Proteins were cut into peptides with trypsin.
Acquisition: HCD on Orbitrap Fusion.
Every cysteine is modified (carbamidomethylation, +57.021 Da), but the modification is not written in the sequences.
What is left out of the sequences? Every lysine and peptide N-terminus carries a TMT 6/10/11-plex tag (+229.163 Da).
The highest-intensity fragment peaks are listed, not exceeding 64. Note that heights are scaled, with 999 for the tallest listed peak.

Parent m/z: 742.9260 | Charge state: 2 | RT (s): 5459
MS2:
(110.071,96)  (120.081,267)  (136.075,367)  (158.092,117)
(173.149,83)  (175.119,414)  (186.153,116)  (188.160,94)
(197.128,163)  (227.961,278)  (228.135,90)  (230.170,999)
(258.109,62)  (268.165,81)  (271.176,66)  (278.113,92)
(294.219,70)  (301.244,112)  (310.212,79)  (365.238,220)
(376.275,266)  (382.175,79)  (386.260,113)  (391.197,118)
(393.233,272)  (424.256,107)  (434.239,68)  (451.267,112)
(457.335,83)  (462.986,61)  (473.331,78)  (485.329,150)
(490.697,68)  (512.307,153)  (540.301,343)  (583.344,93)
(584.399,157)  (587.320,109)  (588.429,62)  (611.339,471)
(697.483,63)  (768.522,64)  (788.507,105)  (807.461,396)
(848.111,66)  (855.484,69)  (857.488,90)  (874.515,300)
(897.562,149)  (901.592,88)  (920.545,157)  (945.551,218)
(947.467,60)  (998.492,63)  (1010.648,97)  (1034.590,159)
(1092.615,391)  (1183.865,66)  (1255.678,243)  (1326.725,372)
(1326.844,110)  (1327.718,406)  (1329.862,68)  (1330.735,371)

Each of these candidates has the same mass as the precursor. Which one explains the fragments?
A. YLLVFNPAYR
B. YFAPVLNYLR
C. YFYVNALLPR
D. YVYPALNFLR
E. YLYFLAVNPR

Answer: B
The b and y ion matches total 3 for A, 11 for B, 5 for C, 3 for D and 3 for E.

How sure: secure
Fragment ions: 120.081 (imm F), 136.075 (imm Y), 158.092 (y1-NH3), 175.119 (y1), 197.128 (int. PV), 228.135 (int. LN), 230.170 (whole tag), 268.165 (int. APV), 271.176 (y2-NH3), 278.113 (int. NY), 310.212 (int. PVL), 365.238 (a1), 391.197 (int. LNY), 393.233 (b1), 424.256 (int. PVLN), 434.239 (y3-NH3), 451.267 (y3), 512.307 (a2), 540.301 (b2), 583.344 (a3), 587.320 (int. PVLNY), 611.339 (b3), 807.461 (b5), 857.488 (y7-NH3), 874.515 (y7), 920.545 (b6), 945.551 (y8), 1034.590 (b7), 1092.615 (y9)